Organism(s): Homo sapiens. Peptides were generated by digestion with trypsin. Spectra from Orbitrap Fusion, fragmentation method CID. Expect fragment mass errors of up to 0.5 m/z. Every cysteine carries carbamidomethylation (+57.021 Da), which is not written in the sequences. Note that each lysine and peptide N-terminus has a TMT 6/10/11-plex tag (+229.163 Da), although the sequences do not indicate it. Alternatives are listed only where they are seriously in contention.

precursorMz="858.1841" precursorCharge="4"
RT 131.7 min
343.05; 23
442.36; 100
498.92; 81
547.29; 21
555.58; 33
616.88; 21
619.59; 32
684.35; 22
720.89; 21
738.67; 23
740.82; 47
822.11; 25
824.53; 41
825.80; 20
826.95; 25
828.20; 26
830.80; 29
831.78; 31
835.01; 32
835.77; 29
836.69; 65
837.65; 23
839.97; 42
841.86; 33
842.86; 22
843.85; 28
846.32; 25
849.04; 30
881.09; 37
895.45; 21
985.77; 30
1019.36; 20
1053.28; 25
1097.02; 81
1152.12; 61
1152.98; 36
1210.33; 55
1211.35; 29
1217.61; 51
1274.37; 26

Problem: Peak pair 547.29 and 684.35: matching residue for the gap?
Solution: It works out to 137.06, which fits histidine (H) (residue mass 137.06).

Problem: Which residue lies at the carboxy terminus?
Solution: R, arginine.

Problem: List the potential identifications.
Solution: LFGHAQLIQSDDDIGDHQPFANAHDVLAR (prob. 99%)

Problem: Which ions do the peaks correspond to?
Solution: 442.36 (b6++); 1097.02 (y20++); 498.92 (b7++); 1217.61 (y22++); 740.82 (b18+++); 824.53 (y15++); 881.09 (y16++); 555.58 (b8++); 619.59 (b9++); 1274.37 (y23++); 1053.28 (y19++); 822.11 (b20+++); 343.05 (b4++ or b1); 738.67 (y13++); 684.35 (b4); 547.29 (b3); 720.89 (b11++); 895.45 (y8)

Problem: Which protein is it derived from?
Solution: Transmembrane protein 9B (TMEM9B, Q9NQ34), residues 133 to 161.